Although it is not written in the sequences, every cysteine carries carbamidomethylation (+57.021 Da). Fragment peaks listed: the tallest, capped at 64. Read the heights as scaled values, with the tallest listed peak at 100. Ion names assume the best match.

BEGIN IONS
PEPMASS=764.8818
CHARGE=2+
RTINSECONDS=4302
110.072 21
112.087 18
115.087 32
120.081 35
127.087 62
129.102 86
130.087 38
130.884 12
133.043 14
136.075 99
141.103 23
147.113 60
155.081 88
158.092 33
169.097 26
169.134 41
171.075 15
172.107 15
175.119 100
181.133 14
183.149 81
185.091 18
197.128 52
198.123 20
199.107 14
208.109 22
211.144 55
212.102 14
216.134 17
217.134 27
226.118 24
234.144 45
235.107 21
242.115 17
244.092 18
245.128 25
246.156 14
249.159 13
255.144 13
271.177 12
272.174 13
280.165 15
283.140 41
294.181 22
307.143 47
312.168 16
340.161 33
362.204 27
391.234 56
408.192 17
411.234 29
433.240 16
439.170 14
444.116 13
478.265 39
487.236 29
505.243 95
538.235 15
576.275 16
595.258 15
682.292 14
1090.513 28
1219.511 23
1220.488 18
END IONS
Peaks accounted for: Imm-F at 120.08, a2 at 127.09, y1-H2O at 129.10, y1-NH3 at 130.09, y1 at 147.11, b2 at 155.08, a3 at 198.12, b3-H2O at 208.11, b3 at 226.12, a4 at 255.14, b4 at 283.14, y2 at 294.18, a5 at 312.17, b5 at 340.16, y3 at 391.23, y4 at 478.27
Best hit: GPAGGVGGGGGGGGGVSPFK [very likely]
Modified residues: none; Elemental formula: C65H101N21O22; Calculated monoisotopic mass: 1527.7430 Da; Mass error: +4.0 ppm; Intensity explained: 33%; From protein: Uncharacterized protein (CHLRE_12g489250v5, A0A2K3D268); Neutral mass: 1527.749 Da; Stretches of unproven order: G1-P2, V6-V16

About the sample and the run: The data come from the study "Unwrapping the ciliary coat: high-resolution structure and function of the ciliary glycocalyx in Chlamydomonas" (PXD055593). The origin of the sample is Chlamydomonas reinhardtii. Sample details: strain: M32; genotype: wild type; material: isolated cilia. The protein sample was treated with trypsin for digestion. The spectra come from Q Exactive HF, and fragmentation was by HCD.